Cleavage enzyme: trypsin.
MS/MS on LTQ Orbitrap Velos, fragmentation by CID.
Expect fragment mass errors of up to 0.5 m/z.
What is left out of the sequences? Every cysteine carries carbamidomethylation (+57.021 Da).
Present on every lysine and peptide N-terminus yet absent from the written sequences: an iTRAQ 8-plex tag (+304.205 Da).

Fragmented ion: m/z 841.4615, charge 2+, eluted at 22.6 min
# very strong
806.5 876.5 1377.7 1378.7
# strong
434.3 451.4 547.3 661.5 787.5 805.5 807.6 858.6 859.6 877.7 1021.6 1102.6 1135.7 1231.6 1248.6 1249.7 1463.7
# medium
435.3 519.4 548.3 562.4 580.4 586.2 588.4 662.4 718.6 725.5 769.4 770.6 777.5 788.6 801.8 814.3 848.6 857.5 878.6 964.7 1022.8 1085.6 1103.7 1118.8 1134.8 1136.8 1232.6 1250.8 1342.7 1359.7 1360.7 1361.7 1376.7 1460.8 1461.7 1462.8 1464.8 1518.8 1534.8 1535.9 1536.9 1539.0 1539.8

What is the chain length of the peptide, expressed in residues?
A total of 10 residues.

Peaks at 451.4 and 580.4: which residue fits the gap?
With a residue mass of 129.0, glutamate (E) matches the gap of 129.0.

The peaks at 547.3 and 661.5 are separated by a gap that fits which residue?
Taking the difference yields 114.2, in agreement with asparagine (N), residue mass 114.0.

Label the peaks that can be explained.
451.4 = y_1 +K | 580.4 = y_2 +E | 806.5 = y_4 +PE | 964.7 = y_6 +SA | 1021.6 = y_7 +G | 1135.7 = y_8 +N | 1248.6 = y_9 +L | 434.3 = b_1 +E | 547.3 = b_2 +L | 661.5 = b_3 +N | 718.6 = b_4 +G | 805.5 = b_5 +S | 876.5 = b_6 +A | 1102.6 = b_8 +PE | 1231.6 = b_9 +E | 562.4 = y_2-18 | 787.5 = b_5-18 | 858.6 = b_6-18 | 1085.6 = b_8-17 | 519.4 = a_2 | 777.5 = a_5 | 848.6 = a_6 | 435.3 = b_1 M+1 | 548.3 = b_2 M+1 | 662.4 = b_3 M+1 | 788.6 = b_5-18 M+1 | 807.6 = y_4 M+1 | 1022.8 = y_7 M+1 | 1103.7 = b_8 M+1 | 1136.8 = y_8 M+1 | 1232.6 = b_9 M+1 | 1249.7 = y_9 M+1

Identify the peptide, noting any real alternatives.
ELNGSAPEEK
Chance of being right: 99%